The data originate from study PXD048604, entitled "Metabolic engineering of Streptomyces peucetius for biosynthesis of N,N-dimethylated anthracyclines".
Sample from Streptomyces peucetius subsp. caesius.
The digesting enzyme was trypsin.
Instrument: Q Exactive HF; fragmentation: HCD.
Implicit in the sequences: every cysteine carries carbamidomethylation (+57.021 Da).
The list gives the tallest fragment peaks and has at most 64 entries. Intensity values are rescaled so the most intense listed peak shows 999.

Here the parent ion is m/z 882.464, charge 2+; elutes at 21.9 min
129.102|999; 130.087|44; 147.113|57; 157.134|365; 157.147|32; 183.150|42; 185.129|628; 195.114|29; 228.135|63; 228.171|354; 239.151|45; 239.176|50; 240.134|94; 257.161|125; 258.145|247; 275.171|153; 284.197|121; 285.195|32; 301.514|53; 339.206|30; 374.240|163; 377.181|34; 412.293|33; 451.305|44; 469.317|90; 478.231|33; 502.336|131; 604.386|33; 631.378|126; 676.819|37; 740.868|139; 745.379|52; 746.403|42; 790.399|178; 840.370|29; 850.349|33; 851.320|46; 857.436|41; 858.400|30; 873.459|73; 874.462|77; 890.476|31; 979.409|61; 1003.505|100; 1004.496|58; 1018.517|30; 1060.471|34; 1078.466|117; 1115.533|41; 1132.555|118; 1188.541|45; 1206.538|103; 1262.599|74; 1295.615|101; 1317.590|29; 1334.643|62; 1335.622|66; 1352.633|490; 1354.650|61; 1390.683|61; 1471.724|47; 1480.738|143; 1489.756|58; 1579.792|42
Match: AIVKGYEEQDEKVQK (0.99)
Mods: none
Explained intensity: 83%
Bonds covered: 13 of 14
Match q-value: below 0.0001
Observed mass: 1762.913 Da
Residues whose order the peaks leave open: A1-I2
Fragment annotation: y1 at 147.113 | y2 at 275.171 | y3 at 374.240 | y4 at 502.336 | y5 at 631.378 | y6 at 746.403 | y7 at 874.462 | y8 at 1003.505 | y9 at 1132.555 | y10 at 1295.615 | y11 at 1352.633 | y11(2+) at 676.819 | y12 at 1480.738 | y12(2+) at 740.868 | y13 at 1579.792 | y13(2+) at 790.399 | b2 at 185.129 | b3 at 284.197 | b4 at 412.293 | b5 at 469.317 | b9 at 1018.517 | b11 at 1262.599 | b12 at 1390.683 | b13 at 1489.756 | b13(2+) at 745.379 | y1-18 at 129.102 | y1-17 at 130.087 | y2-18 at 257.161 | y2-17 at 258.145 | y7-17 at 857.436 | y11-17 at 1335.622 | b5-18 at 451.305 | b10-18 at 1115.533 | b13-18 at 1471.724 | a2 at 157.134 | precursor-18(2+) at 873.459 | internal-VQ at 228.135 | internal-VK at 228.171 | internal-KGYE at 478.231